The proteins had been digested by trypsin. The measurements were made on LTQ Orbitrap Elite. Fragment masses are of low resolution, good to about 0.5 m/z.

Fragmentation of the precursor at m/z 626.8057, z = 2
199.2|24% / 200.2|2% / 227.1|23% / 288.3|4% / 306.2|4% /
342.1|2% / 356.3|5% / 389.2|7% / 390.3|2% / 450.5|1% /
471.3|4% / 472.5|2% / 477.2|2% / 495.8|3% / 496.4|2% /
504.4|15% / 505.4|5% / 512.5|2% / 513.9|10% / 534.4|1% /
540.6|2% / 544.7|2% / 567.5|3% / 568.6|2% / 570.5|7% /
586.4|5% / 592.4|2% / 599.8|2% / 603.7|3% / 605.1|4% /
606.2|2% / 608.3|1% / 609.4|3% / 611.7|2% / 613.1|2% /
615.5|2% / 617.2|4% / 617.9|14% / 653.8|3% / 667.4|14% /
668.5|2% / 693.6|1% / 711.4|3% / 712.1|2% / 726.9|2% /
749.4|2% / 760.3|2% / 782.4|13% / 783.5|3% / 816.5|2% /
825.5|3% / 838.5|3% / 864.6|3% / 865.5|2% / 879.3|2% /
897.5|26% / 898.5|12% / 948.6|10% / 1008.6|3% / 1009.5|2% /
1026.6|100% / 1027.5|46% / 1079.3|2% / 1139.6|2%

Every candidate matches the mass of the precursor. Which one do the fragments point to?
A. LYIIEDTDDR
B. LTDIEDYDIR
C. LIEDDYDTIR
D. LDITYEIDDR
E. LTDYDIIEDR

LIEDDYDTIR, candidate C. In terms of matched b and y ions, the counts are 3 for A, 3 for B, 16 for C, 5 for D and 4 for E.

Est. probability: 99%
Matched peaks: [(1026.6, "y(8)"), (1027.5, "y(8) 13C"), (897.5, "y(7)"), (199.2, "a(2)"), (227.1, "b(2)"), (504.4, "y(4)"), (617.9, "prec-H2O++"), (667.4, "y(5)"), (782.4, "y(6)"), (898.5, "y(7) 13C"), (513.9, "y(8)++"), (389.2, "y(3)"), (570.5, "y(9)++"), (356.3, "b(3)"), (586.4, "b(5)"), (505.4, "y(4) 13C"), (471.3, "b(4)"), (288.3, "y(2)"), (864.6, "b(7)"), (1008.6, "y(8)-H2O"), (783.5, "y(6) 13C"), (668.5, "y(5) 13C"), (749.4, "b(6)"), (1139.6, "y(9)"), (390.3, "y(3) 13C"), (865.5, "b(7) 13C"), (472.5, "b(4) 13C")]